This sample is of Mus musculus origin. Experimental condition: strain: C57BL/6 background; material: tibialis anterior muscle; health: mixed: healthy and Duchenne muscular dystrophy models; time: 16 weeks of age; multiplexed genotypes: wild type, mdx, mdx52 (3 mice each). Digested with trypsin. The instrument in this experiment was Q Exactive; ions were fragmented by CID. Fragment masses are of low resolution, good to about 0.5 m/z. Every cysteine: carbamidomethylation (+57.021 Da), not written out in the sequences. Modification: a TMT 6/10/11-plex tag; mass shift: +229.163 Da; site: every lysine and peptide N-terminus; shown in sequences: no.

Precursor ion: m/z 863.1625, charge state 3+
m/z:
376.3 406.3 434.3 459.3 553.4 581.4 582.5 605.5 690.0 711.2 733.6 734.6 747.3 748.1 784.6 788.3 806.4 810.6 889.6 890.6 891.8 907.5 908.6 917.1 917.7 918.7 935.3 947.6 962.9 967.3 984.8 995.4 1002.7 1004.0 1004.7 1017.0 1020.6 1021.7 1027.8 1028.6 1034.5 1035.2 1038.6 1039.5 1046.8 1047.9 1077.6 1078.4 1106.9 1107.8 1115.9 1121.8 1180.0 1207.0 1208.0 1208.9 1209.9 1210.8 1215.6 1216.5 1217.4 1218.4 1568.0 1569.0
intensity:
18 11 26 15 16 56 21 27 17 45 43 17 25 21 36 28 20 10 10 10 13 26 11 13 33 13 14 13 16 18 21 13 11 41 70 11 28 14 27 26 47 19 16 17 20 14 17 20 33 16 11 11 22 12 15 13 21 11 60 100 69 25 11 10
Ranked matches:
- GFFPQTITQEYEAIKK: almost certain, 99%
Mods: only the fixed ones | Chemical formula: C113[13C]12H194N23[15N]3O32 | Monoisotopic mass: 2586.4666 Da | Bond coverage: 11 of 15 | Source protein: Nebulin (Neb, A0A571BF58) | Location: 464-479
Identified fragments:
m/z 376.3: y1
m/z 406.3: a2
m/z 434.3: b2
m/z 553.4: a3
m/z 581.4: b3
m/z 582.5: b3 isotope
m/z 605.5: y6^2
m/z 690.0: b10^2
m/z 733.6: y2
m/z 734.6: y2 isotope
m/z 784.6: y9^2
m/z 806.4: b5
m/z 889.6: b6-18
m/z 891.8: y11^2
m/z 907.5: b6
m/z 908.6: b6 isotope
m/z 917.7: y4
m/z 918.7: y4 isotope
m/z 1004.0: y13^2
m/z 1020.6: b7
m/z 1021.7: b7 isotope
m/z 1046.8: y5
m/z 1047.9: y5 isotope
m/z 1077.6: y14^2
m/z 1106.9: b15^2
m/z 1121.8: b8
m/z 1209.9: y6
m/z 1210.8: y6 isotope
m/z 1568.0: y9
m/z 1569.0: y9 isotope